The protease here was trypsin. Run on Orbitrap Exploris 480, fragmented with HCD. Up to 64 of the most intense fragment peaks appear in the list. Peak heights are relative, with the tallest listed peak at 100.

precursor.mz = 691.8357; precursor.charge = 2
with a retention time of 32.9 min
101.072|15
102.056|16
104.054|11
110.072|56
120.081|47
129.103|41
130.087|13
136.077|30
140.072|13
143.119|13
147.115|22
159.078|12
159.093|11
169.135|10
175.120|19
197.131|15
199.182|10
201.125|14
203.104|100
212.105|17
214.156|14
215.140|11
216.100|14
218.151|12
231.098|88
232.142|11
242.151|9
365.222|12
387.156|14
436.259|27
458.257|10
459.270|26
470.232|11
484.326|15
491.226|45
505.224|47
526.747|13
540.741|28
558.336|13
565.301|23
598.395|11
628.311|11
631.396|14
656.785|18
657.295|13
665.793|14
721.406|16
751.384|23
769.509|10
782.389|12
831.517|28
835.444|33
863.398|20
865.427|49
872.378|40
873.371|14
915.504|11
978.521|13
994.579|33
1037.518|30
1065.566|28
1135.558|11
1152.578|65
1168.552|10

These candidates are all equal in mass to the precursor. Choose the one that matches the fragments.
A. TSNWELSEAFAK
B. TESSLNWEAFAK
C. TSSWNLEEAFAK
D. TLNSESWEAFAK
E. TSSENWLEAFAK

TESSLNWEAFAK, labeled B. Number of matched b and y ions: 5 for A, 10 for B, 5 for C, 7 for D and 6 for E.

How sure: firm
Ion assignments: y1 147.115, y2 218.151, y3 365.222, y4 436.259, y5 565.301, y6 751.384, y7 865.427, y8 978.521, y10 1152.578, b2 231.098, y1-18 129.103, y1-17 130.087, y2-17 201.125, y10-17 1135.558, b4-18 387.156, a2 203.104, imm E 102.056, imm F 120.081, imm W 159.093
Another precursor seems to contribute: AGIRDDEDHAYSLFPVLR/3 at m/z 692.02, with y1 175.120, b3 242.151, y4 484.326, b6 628.311, y5 631.396, y7 831.517, b8 872.378, y8 994.579